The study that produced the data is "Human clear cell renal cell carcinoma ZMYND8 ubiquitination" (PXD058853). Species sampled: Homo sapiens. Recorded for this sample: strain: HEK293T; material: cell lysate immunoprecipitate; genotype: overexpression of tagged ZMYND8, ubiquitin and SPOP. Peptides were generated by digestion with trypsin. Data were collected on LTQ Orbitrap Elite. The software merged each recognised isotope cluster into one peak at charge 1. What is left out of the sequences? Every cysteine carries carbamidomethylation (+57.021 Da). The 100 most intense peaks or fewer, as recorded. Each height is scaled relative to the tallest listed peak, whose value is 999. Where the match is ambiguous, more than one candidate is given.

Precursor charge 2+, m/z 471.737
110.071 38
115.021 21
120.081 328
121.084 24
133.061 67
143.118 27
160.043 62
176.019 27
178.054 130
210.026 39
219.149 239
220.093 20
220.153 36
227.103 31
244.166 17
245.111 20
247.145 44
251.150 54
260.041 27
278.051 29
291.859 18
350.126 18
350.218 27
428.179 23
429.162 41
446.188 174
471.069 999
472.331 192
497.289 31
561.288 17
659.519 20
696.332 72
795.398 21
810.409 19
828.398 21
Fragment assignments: 133.061 -> y1 | 220.093 -> y2 | 446.188 -> y4 | 696.332 -> y6 | 795.398 -> y7 | 247.145 -> b2 | 497.289 -> b4 | 810.409 -> b7 | 428.179 -> y4-H2O | 429.162 -> y4-NH3 | 219.149 -> a2 | 227.103 -> int PE | 251.150 -> int IH | 350.218 -> int VIH | 110.071 -> immonium H | 120.081 -> immonium F | 121.084 -> immonium F+i | 220.153 -> a2+i
Match: FVIHPESN
Est. probability: 0.98
Modifications: none
Matched intensity: 43%
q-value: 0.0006
Measured neutral mass: 941.459 Da